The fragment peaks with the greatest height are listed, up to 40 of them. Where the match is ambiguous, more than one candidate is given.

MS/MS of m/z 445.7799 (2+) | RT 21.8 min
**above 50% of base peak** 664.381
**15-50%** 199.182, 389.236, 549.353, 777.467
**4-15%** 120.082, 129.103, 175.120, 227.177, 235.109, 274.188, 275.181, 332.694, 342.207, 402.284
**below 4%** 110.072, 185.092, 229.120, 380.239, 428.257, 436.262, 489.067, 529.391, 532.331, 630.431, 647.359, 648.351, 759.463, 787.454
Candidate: LLDFKVR 0.99
Mods: none | Formula: C42H71N11O10 | Monoisotopic mass: 889.5385 Da | Mass error: +7.5 ppm | Bond coverage: 6 of 6 | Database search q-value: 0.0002 | From protein: Citramalate synthase (C3Y92_08155, A0A4P6HJ41) | Location: 462-468 | Measured neutral mass: 889.545 Da
Labelled peaks: 120.082: immonium F, 175.120: y1, 199.182: a2, 227.177: b2, 229.120: internal LD, 274.188: y2, 275.181: y4^2+, 332.694: y5^2+, 342.207: b3, 389.236: y6^2+, 402.284: y3, 532.331: y4-NH3, 549.353: y4, 647.359: y5-NH3, 664.381: y5, 777.467: y6

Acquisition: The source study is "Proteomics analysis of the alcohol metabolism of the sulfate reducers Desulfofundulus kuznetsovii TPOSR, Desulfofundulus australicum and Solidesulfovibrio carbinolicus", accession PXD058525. The sample: material: cells; genotype: wild type; treatment: electron donor: ethanol; dose: 20 mM; medium: sulfate basal medium with cobalt and vitamin B12; time: mid-exponential phase. The digest was prepared with trypsin. Fragment spectra were generated by HCD and measured on Orbitrap Exploris 480.